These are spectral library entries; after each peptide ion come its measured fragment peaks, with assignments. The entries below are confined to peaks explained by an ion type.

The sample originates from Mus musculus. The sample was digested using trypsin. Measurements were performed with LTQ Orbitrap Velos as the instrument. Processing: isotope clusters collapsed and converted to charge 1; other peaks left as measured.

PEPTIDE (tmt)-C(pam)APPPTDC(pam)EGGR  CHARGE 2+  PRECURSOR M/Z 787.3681
158.093 = 5 [y1-NH3+], 175.121 = 9 [y1+], 230.171 = 51 [tag ion], 289.163 = 15 [y3+], 376.223 = 33 [a1+]
404.220 = 86 [b1+], 411.192 = 5 [int PPTD], 447.261 = 25 [a2+], 475.257 = 82 [b2+], 508.246 = 6 [int PPPTD]
572.315 = 7 [b3+], 592.255 = 56 [y5+], 905.383 = 12 [y8+], 982.494 = 15 [b7+], 985.407 = 4 [y9-NH3+]
1002.438 = 42 [y9+], 1099.490 = 100 [y10+], 1170.528 = 21 [y11+], 1573.735 = 83 [precursor+]
Est. probability: 0.99

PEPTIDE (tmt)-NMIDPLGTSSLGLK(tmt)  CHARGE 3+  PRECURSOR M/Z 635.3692
230.171 = 12 [tag ion], 376.277 = 28 [y1+], 489.362 = 14 [y2+], 546.383 = 100 [y3+], 659.466 = 17 [y4+]
703.365 = 75 [b4+], 746.502 = 13 [y5+], 800.420 = 30 [b5+], 913.502 = 24 [b6+], 970.532 = 17 [b7+]
Est. probability: 0.99

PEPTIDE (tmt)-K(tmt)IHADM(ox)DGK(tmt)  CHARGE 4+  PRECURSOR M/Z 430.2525
110.071 = 7 [H immonium], 217.152 = 3 [y2++], 230.170 = 5 [tag ion], 263.070 = 5 [int DM(ox)], 376.276 = 26 [y1+]
409.219 = 3 [y6-CH4SO++], 433.298 = 67 [y2+], 441.219 = 2 [y6++], 548.325 = 59 [y3+], 631.363 = 8 [y4-CH4SO+]
695.360 = 12 [y4+], 700.512 = 7 [b2+], 809.575 = 9 [a3+], 837.572 = 41 [b3+], 880.616 = 4 [a4+]
908.608 = 14 [b4+], 1023.636 = 100 [b5+], 1106.676 = 6 [b6-CH4SO+], 1170.676 = 4 [b6+], 1221.701 = 13 [b7-CH4SO+]
1278.726 = 3 [b8-CH4SO+], 1285.699 = 23 [b7+], 1342.720 = 4 [b8+], 1717.988 = 79 [precursor+]
Est. probability: 0.99

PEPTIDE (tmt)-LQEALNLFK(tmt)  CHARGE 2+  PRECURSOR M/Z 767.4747
120.083 = 3 [F immonium], 230.172 = 57 [tag ion], 315.262 = 15 [a1+], 343.258 = 20 [b1+], 376.279 = 17 [y1+]
443.326 = 3 [a2+], 471.317 = 12 [b2+], 523.348 = 15 [y2+], 572.367 = 5 [a3+], 600.360 = 15 [b3+]
636.435 = 10 [y3+], 643.406 = 4 [a4+], 671.402 = 23 [b4+], 750.479 = 13 [y4+], 784.485 = 10 [b5+]
863.564 = 7 [y5+], 898.528 = 25 [b6+], 934.601 = 9 [y6+], 1011.606 = 13 [b7+], 1063.639 = 4 [y7+]
1158.691 = 10 [b8+], 1174.687 = 3 [y8-NH3+], 1191.704 = 8 [y8+], 1533.955 = 100 [precursor+]
Est. probability: 0.99